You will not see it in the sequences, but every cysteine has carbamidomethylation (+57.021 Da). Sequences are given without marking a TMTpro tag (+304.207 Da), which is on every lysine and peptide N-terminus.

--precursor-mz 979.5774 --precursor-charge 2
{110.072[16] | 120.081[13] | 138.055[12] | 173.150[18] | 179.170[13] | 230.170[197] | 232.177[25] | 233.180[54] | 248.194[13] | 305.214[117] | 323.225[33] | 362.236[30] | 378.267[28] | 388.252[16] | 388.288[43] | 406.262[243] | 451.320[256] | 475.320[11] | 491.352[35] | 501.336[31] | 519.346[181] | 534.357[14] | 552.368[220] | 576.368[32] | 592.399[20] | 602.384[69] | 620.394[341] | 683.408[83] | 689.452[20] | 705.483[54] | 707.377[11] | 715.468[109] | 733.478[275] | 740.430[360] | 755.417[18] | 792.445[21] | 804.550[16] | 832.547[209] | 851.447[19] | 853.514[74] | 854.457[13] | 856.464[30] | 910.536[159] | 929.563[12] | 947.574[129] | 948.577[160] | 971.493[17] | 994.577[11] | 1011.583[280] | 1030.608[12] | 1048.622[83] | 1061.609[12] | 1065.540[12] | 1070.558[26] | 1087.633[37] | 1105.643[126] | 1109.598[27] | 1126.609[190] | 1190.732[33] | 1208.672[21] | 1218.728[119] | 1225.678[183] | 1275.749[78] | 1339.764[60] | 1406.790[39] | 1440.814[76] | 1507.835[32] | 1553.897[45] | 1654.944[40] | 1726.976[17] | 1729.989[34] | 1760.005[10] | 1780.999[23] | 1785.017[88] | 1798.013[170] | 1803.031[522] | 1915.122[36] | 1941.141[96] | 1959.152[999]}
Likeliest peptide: TLTIVDTGIGMTK
Posterior probability: 0.80
Other candidates: TLTLVDTGIGMTK (0.15)
The I/L forms fit the peaks equally well.
Ions assigned for the first candidate:
intact tag 305.214
a1+ 378.267
b1+ 406.262
y1+ 451.320
a2+ 491.352
b2-H2O+ 501.336
b2+ 519.346
y2-H2O+ 534.357
y2+ 552.368
a3+ 592.399
b3-H2O+ 602.384
b3+ 620.394
y3+ 683.408
a4+ 705.483
b4-H2O+ 715.468
b4+ 733.478
y4+ 740.430
a5+ 804.550
b5+ 832.547
y5+ 853.514
y6+ 910.536
b6-H2O+ 929.563
b6+ 947.574
y7+ 1011.583
b7-H2O+ 1030.608
b7+ 1048.622
b8-H2O+ 1087.633
b8+ 1105.643
y8+ 1126.609
a9+ 1190.732
b9+ 1218.728
y9+ 1225.678
b10+ 1275.749
b11+ 1406.790
b12+ 1507.835

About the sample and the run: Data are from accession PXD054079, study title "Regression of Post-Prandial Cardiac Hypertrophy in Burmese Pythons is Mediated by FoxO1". Source species: Python bivittatus. Experimental condition: material: heart ventricle tissue; mixed: pooled feeding timepoints (TMT multiplex). Digest: trypsin. Spectra were acquired on Q Exactive HF-X. Multiply charged fragments may be listed at their singly charged m/z, since the data were charge-deconvoluted.